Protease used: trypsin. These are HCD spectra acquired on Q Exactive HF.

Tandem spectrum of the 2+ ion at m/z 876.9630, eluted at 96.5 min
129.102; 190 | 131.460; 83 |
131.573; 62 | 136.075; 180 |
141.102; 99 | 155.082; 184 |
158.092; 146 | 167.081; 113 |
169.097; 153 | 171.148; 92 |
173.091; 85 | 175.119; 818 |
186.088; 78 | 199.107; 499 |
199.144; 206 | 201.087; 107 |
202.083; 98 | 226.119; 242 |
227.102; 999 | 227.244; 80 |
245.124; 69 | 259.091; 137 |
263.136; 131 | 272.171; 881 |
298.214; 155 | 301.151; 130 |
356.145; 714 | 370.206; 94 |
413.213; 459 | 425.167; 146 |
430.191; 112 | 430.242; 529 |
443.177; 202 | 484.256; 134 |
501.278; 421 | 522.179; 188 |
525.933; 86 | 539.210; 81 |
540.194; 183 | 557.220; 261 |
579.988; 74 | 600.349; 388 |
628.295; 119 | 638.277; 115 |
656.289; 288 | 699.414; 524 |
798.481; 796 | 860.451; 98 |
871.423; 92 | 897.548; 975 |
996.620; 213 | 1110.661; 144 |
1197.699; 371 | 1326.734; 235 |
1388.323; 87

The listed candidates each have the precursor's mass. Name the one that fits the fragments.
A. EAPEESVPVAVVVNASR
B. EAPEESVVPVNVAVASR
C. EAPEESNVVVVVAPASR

Chosen: C (EAPEESNVVVVVAPASR). Per candidate, the matched b and y ions number 5 for A, 5 for B and 12 for C.

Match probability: 99%
Peak assignments: int PE (227.102), y9+ (897.548), y1+ (175.119), y8+ (798.481), int PEE (356.145), y4+ (430.242), y7+ (699.414), int PE-CO (199.107), y4-NH3+ (413.213), y5+ (501.278), y6+ (600.349), y12+ (1197.699), int PEESNV (656.289), int PEESN (557.220), y13+ (1326.734), y10+ (996.620), int VV (199.144), int PEES (443.177), int VVV (298.214), int AP (169.097), y1-NH3+ (158.092), y11+ (1110.661), int EE (259.091), y5-NH3+ (484.256), int SNV (301.151), int ESNV (430.191), b2+ (201.087), int AP-CO (141.102), int SN (202.083), int VV-CO (171.148), a2+ (173.091), y2-NH3+ (245.124)